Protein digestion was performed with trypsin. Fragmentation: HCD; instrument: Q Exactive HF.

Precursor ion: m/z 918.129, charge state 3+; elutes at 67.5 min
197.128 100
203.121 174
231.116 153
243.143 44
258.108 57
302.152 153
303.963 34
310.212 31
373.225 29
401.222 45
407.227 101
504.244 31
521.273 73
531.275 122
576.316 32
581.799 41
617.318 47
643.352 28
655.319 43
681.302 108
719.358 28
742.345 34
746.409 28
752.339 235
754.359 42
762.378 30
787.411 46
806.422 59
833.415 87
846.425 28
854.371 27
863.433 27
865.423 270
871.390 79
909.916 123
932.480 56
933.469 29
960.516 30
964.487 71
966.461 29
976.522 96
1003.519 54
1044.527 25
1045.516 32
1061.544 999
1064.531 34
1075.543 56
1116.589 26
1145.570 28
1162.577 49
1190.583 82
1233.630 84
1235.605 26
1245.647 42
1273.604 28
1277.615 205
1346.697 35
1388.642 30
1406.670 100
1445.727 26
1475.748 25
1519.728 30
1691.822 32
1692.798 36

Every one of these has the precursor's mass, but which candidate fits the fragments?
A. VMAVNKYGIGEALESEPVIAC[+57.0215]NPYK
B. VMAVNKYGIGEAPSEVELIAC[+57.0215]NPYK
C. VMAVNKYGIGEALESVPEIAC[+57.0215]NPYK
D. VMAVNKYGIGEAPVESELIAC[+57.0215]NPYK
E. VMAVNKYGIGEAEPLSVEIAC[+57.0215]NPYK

Option A.

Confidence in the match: 99%
Fragment annotation:
  407.227 y3
  521.273 y4
  681.302 y5
  752.339 y6
  865.423 y7
  964.487 y8
  1061.544 y9
  531.275 y9²⁺
  1190.583 y10
  1277.615 y11
  1406.670 y12
  1519.728 y13
  231.116 b2
  302.152 b3
  401.222 b4
  643.352 b6
  806.422 b7
  863.433 b8
  976.522 b9
  1162.577 b11
  581.799 b11²⁺
  1233.630 b12
  617.318 b12²⁺
  1346.697 b13
  1475.748 b14
  1691.822 b16
  846.425 b16²⁺
  504.244 y4-NH3
  1044.527 y9-NH3
  1388.642 y12-H2O
  1145.570 b11-NH3
  203.121 a2
  373.225 a4
  197.128 internal-PV
  243.143 internal-NK
  258.108 internal-GEA
  310.212 internal-PVI
  655.319 internal-PVIAC[+57.0215]N